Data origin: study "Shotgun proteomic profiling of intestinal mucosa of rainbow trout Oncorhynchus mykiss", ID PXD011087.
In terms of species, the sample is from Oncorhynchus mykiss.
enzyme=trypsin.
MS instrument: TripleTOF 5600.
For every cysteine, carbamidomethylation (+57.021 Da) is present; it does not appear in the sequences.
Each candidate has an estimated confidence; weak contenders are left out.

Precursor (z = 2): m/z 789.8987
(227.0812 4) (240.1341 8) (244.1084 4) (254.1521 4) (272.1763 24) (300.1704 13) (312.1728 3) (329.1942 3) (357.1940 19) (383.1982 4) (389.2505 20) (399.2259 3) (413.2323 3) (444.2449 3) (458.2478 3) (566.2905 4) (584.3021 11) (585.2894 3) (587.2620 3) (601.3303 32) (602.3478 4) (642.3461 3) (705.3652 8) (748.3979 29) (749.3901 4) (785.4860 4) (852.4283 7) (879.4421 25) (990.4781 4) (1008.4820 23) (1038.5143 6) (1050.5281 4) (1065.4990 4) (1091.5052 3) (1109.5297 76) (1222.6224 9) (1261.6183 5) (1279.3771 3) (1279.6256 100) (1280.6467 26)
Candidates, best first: {"LWGLTEMFPDTLR": "near certain"}
PTMs: none; Calculated monoisotopic mass: 1577.7912 Da; Precursor mass error: -5.3 ppm; Neutral mass: 1577.783 Da; Order not shown by the fragments: L1-W2, P9-D10, T11-R13
Annotation: 389.2505 [y3], 601.3303 [y5], 748.3979 [y6], 879.4421 [y7], 1008.4820 [y8], 1109.5297 [y9], 1222.6224 [y10], 1279.6256 [y11], 300.1704 [b2], 357.1940 [b3], 584.3021 [y5-NH3], 990.4781 [y8-H2O], 1261.6183 [y11-H2O], 272.1763 [a2], 329.1942 [a3], 244.1084 [internal-WG]